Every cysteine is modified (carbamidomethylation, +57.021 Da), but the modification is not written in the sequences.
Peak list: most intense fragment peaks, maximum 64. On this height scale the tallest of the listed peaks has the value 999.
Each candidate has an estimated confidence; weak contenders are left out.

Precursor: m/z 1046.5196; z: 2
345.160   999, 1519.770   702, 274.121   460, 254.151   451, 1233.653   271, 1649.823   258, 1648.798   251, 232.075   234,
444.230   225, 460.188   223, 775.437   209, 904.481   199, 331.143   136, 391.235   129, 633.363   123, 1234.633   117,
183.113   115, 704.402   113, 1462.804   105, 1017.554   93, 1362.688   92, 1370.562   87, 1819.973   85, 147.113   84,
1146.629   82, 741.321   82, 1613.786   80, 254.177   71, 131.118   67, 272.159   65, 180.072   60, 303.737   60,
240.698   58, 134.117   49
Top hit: ICAVEGTQSEIEAALEMIK
Confidence: 99%
Elemental formula: C88H150N22O32S2
Intensity explained: 70%
Bond coverage: 13 of 18
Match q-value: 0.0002
Neutral mass: 2091.025 Da
Residues the ladder does not order: I1-C2, G6-Q8, L15-E16, M17-I18
Annotated peaks:
345.160   999 <b3>, 1519.770   702 <y14>, 274.121   460 <b2>, 254.151   451 <unknown>, 1233.653   271 <y11>, 1649.823   258 <unknown>, 1648.798   251 <y15>, 232.075   234 <int CA>,
444.230   225 <b4>, 460.188   223 <int CAVE>, 775.437   209 <y7>, 904.481   199 <y8>, 331.143   136 <int CAV>, 391.235   129 <y3>, 633.363   123 <y5>, 1234.633   117 <unknown>,
183.113   115 <unknown>, 704.402   113 <y6>, 1462.804   105 <unknown>, 1017.554   93 <y9>, 1362.688   92 <unknown>, 1370.562   87 <unknown>, 1819.973   85 <unknown>, 147.113   84 <y1>,
1146.629   82 <y10>, 741.321   82 <unknown>, 1613.786   80 <unknown>, 254.177   71 <unknown>, 131.118   67 <unknown>, 272.159   65 <unknown>, 180.072   60 <unknown>, 303.737   60 <unknown>,
240.698   58 <unknown>, 134.117   49 <unknown>

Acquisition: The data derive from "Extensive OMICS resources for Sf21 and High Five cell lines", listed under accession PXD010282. The study covers Spodoptera frugiperda and Trichoplusia ni. The sample: strain: High Five; material: cells; extract: tryptic peptides, high pH reversed-phase prefractionated; method: MaxQuant Andromeda peak list, HCD FTMS. The protease used was trypsin. Where isotope peaks gave a fragment's charge, it was converted to its singly charged m/z.